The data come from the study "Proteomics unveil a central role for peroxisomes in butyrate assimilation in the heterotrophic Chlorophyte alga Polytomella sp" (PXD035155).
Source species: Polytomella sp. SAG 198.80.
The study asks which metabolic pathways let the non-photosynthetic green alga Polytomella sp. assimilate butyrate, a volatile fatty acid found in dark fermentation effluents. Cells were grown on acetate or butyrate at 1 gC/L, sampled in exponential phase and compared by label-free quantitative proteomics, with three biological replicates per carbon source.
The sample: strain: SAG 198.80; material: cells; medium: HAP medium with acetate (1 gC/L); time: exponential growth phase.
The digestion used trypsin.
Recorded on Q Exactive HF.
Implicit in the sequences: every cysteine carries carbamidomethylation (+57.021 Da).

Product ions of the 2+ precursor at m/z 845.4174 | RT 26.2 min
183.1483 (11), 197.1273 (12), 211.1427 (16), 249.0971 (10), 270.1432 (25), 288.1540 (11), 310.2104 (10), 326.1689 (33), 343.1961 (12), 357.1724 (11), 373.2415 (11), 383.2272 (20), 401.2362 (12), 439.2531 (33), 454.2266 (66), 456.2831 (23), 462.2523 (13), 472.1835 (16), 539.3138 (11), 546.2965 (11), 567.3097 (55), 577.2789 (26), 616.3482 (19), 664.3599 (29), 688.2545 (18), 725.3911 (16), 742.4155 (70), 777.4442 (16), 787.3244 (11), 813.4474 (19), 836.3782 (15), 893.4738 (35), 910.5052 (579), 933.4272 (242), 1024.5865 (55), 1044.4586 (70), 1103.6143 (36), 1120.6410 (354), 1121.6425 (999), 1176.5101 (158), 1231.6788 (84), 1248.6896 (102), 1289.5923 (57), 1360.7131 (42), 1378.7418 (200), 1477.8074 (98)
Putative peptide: LSSLIDQPCVDSEVK, probability 99%
PTMs: only the fixed ones
Elemental formula: C71H120N18O27S
Calculated mass: 1688.8291 Da
Error: -5.2 ppm
Share of listed intensity explained: 17%
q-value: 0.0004
Protein: Uncharacterized protein (PPAR00522_LOCUS9930, A0A7S0V052)
Observed mass: 1688.820 Da
Order taken from the database: L1-S3, D6-Q7, C9-V10, S12-K15
Assigned peaks:
m/z 933.4272: y8
m/z 1176.5101: y10
m/z 1044.4586: y9-17
m/z 1289.5923: y11
m/z 577.2789: y5
m/z 270.1432: b3-18
m/z 383.2272: b4-18
m/z 836.3782: y7
m/z 462.2523: y4
m/z 401.2362: b4
m/z 373.2415: a4
m/z 288.1540: b3